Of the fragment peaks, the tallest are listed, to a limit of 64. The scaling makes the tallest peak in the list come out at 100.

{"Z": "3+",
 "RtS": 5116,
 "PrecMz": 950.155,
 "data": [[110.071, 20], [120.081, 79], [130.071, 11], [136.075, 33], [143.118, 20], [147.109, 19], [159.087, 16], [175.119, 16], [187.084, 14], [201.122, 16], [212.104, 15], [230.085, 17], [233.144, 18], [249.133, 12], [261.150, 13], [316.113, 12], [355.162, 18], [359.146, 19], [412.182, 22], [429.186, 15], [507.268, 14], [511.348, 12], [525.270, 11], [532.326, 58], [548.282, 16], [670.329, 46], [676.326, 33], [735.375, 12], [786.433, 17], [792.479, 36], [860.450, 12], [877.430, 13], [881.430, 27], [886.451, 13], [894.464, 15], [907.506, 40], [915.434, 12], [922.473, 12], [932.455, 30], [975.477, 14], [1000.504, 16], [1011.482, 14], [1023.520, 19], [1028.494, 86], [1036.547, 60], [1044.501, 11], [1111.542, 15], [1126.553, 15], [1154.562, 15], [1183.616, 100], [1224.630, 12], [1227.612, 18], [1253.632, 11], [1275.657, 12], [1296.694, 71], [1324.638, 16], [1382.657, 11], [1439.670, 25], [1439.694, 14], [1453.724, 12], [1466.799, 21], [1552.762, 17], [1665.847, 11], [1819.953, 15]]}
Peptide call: GALHQYPNFPQEGILFEDFLPIFR 99%
Modifications: none; Elemental formula: C137H194N32O35; Monoisotopic mass: 2847.4384 Da; Bond coverage: 13 of 23; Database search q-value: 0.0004; Order not shown by the fragments: G1-Q5, P7-N8, P10-E12, F19-L20, P21-F23
Assigned peaks: 110.071 = imm. H, 120.081 = imm. F, 136.075 = imm. Y, 175.119 = y1, 212.104 = int PN, 355.162 = int PQE, 412.182 = int PQEG, 429.186 = int HQY, 507.268 = b5, 525.270 = int PQEGI, 532.326 = y4, 670.329 = b6, 792.479 = y6, 881.430 = b8, 907.506 = y7, 1000.504 = a9, 1011.482 = b9-NH3, 1028.494 = b9, 1036.547 = y8, 1183.616 = y9, 1296.694 = y10, 1382.657 = b12, 1439.670 = b13, 1466.799 = y12, 1552.762 = b14, 1665.847 = b15

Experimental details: Proteins were subjected to digestion with trypsin.